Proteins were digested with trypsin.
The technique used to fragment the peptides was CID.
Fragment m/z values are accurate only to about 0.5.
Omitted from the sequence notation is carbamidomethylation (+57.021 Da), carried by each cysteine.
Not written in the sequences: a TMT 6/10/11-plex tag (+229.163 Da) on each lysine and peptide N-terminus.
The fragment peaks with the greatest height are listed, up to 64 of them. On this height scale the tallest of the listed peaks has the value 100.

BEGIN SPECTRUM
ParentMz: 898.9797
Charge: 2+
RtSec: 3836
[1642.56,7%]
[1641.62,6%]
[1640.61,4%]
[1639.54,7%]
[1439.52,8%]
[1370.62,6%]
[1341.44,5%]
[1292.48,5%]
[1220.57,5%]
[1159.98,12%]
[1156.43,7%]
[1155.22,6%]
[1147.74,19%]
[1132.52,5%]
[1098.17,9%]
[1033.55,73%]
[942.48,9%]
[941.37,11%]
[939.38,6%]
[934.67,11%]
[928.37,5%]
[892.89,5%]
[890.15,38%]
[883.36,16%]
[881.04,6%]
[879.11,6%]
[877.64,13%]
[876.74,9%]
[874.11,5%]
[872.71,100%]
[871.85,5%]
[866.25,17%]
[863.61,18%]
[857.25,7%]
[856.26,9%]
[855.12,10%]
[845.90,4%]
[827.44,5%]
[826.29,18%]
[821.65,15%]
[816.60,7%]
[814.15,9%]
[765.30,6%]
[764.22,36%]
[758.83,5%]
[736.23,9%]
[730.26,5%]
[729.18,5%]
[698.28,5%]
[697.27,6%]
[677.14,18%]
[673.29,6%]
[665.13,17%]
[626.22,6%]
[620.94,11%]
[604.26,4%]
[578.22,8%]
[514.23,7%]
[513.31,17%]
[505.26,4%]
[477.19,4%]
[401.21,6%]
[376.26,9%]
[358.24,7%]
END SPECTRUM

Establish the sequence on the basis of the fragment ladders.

The 2+ precursor at m/z 898.9797 corresponds to a neutral mass of 1795.945 Da.

From a start of water plus a proton (19.018), the y ions read from the C-terminal end:
y1 376.26: +357.24 = K(+229.16)
y3 604.26: +228.00 = a gap that may be D + L/I, or E + V, or M + P, or N + N (this step gives no order)
y ion 1033.55: +429.29 = residues not identified by this step
y ion 1132.52: +98.97 = V
y ion 1292.48: +159.96 = C(+57.02)
y ion 1439.52: +147.04 = F
Final y -> MH+: 357.43 = Q with the terminal +229.16

The b series is read from the N-terminus and starts from a proton (1.007):
b2 505.26: +504.25 = a gap that may be C(+57.02) + D, or F + Q, or M(+15.99) + Q, after taking off the terminal +229.16 (this step gives no order)
b3 665.13: +159.87 = C(+57.02)
b4 764.22: +99.09 = V

These steps get as far as QFCV[429.29][228.00]K, leaving the gaps open.

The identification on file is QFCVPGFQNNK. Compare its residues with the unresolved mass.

- PGFQ: calculated 429.201, observed 429.29
- NN: calculated 228.086, observed 228.00
Its calculated mass is 1795.945 Da, and the precursor gives 1795.945.

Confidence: 0.99
Identified fragments:
y7 1033.55
precursor-H2O^2 890.15
b4 764.22
b3 665.13
y1 376.26
a4 736.23
y10 1439.52
b4 iso1 765.30
y8 1132.52
y9 1292.48
a2 477.19
y3 604.26
b2 505.26